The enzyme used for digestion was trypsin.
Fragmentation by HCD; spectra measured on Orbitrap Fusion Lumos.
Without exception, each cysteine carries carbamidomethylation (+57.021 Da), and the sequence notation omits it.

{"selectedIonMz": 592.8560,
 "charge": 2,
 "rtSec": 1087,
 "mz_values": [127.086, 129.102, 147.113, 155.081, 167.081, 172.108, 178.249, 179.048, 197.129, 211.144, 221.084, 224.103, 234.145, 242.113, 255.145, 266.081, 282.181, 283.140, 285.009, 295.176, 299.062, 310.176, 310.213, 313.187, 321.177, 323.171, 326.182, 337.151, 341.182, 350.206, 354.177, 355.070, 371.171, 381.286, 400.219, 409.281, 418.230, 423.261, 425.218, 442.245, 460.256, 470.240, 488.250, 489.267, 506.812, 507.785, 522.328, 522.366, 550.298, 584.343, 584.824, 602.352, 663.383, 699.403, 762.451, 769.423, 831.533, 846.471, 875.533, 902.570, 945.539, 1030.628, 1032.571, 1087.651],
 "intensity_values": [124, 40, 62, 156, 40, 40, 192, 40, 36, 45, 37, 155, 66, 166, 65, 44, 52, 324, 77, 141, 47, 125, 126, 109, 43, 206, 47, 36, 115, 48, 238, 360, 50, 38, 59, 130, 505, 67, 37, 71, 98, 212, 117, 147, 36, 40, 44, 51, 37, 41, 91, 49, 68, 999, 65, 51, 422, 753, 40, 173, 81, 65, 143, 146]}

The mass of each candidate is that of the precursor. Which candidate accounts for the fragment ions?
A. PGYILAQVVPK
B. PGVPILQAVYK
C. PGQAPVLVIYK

C.

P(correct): 0.99
Explained peaks:
147.11 → y1 +K
310.18 → y2 +Y
423.26 → y3 +I
522.33 → y4 +V
831.53 → y7 +PVL
902.57 → y8 +A
1030.63 → y9 +Q
1087.65 → y10 +G
155.08 → b2 +PG
283.14 → b3 +Q
354.18 → b4 +A
550.30 → b6 +PV
663.38 → b7 +L
762.45 → b8 +V
875.53 → b9 +I
129.10 → y1-H2O
337.15 → b4-NH3
127.09 → a2
255.15 → a3
326.18 → a4
584.34 → precursor-NH3++
310.21 → int. PVL
409.28 → int. PVLV
522.37 → int. PVLVI